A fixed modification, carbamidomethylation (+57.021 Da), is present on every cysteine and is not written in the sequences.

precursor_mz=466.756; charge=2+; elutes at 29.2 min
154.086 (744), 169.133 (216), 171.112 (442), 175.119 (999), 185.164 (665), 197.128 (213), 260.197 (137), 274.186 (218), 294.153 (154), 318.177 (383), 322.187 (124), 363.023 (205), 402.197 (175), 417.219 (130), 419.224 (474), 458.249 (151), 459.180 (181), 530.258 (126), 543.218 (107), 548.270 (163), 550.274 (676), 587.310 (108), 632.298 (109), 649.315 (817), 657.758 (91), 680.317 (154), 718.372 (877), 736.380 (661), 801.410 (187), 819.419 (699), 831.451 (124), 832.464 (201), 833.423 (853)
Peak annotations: 318.177 is y3, 419.224 is y4, 548.270 is y5, 649.315 is y6, 819.419 is y8, 171.112 is b2, 402.197 is y4-NH3, 530.258 is y5-H2O, 801.410 is y8-H2O
Possible sequences:
1. IGLTETNGK [confident, 99%]
Modified residues: none
Elemental formula: C39H69N11O15
Share of listed intensity explained: 30%
Bond coverage: 6 of 8
Protein match: Apolipoprotein B-100 (LOC106571178, A0A1S3M854)
Position in protein: 1076-1084
Organism: Salmo salar
Order taken from the database: N7-K9

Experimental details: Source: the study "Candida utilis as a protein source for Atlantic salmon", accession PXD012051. Origin (species): Salmo salar. Proteins were subjected to digestion with trypsin. Acquisition instrument: Q Exactive.